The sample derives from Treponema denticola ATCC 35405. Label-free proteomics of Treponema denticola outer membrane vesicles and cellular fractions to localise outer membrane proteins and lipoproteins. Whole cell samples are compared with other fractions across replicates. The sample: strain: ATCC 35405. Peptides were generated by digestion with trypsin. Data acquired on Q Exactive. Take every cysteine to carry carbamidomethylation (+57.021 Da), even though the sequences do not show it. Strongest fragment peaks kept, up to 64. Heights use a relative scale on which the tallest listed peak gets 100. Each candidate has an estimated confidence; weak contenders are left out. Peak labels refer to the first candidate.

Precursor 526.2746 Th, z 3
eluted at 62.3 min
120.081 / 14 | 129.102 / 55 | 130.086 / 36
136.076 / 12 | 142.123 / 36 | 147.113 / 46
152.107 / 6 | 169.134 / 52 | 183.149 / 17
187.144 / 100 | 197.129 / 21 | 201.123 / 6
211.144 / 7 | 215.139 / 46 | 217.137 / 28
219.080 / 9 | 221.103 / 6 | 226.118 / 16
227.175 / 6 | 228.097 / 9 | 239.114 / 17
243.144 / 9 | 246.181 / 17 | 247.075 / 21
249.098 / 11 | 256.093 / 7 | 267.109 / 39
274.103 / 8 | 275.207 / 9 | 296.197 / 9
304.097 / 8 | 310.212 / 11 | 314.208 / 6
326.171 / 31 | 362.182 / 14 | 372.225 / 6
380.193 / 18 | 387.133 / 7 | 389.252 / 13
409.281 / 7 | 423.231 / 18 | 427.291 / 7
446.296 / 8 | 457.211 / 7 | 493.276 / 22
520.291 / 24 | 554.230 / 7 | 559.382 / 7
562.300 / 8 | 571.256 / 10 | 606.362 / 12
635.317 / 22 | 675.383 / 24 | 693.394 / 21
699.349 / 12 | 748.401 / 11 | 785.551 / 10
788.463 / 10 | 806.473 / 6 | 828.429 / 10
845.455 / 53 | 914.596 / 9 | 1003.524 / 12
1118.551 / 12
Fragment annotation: 147.11 y1; 275.21 y2; 389.25 y3; 520.29 y4; 635.32 y5; 748.40 y6; 845.46 y7; 423.23 y7++; 1003.52 y9; 1118.55 y10; 215.14 b2; 129.10 y1-H2O; 130.09 y1-NH3; 372.23 y3-NH3; 828.43 y7-NH3; 197.13 b2-H2O; 310.21 b3-H2O; 187.14 a2; 256.09 int(DGT-H2O); 274.10 int(DGT); 304.10 int(MDG); 326.17 int(PLD); 457.21 int(PLDM); 571.26 int(PLDMN); 699.35 int(PLDMNK)
Shortlist: {"ITLMDGTPLDMNKK": "confident, 99%"}
Mods: none
Formula: C67H117N17O22S2
Protein match: 5'-nucleotidase family protein (TDE_2257, Q73KG1)
Residues: 463-476
Taxon: Treponema denticola
Residues whose order the peaks leave open: I1-T2, L3-M4, G6-T7